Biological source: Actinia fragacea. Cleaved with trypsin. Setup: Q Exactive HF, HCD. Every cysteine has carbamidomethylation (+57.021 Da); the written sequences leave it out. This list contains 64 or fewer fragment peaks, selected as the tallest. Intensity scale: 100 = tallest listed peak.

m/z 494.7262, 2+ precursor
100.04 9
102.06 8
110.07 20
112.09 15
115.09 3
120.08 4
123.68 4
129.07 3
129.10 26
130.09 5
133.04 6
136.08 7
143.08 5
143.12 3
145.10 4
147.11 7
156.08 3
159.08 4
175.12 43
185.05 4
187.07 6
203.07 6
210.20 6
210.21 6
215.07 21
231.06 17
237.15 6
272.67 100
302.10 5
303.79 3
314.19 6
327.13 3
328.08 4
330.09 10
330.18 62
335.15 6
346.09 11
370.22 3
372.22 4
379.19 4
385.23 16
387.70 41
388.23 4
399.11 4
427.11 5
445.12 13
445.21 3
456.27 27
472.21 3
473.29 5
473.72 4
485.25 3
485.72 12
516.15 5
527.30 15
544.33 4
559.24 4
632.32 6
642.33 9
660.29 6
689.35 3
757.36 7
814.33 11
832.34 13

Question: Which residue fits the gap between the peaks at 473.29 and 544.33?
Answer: It works out to 71.04, which fits alanine (A) (residue mass 71.04).

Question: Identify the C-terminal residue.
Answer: Arginine (R)

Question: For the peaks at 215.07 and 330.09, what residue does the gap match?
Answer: Between the peaks lies a gap of 115.02, matching aspartate (D), for which the residue mass is 115.03.

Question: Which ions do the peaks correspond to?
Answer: [(175.12, "y1"), (473.29, "y4"), (237.15, "y4 2+"), (544.33, "y5"), (272.67, "y5 2+"), (330.18, "y6 2+"), (387.70, "y7 2+"), (445.21, "y8 2+"), (100.04, "b1"), (215.07, "b2"), (330.09, "b3"), (445.12, "b4"), (516.15, "b5"), (814.33, "b8"), (314.19, "y2-NH3"), (385.23, "y3-NH3"), (456.27, "y4-NH3"), (527.30, "y5-NH3"), (642.33, "y6-NH3"), (757.36, "y7-NH3"), (427.11, "b4-H2O"), (187.07, "a2"), (302.10, "a3"), (485.72, "prec-H2O 2+"), (115.09, "internal AA-CO"), (143.08, "internal AA"), (203.07, "internal DD-CO"), (231.06, "internal DD"), (346.09, "internal DDD"), (370.22, "internal AAAR"), (112.09, "imm R-NH3")]

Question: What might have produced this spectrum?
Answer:
  [+42.0106]-GDDDAAARR [99%]

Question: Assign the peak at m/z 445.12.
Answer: Ion: b4. m/z: 445.12. Corresponds to the first 4 residues (GDDD), charge 1+.

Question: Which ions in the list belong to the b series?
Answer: b1, b2, b3, b4, b5 and b8.

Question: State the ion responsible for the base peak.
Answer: For m/z 272.67, the assignment is y5 2+: the last 5 residues (AAARR), charge 2+.

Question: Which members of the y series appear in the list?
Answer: y1, y4, y5, y6, y7 and y8.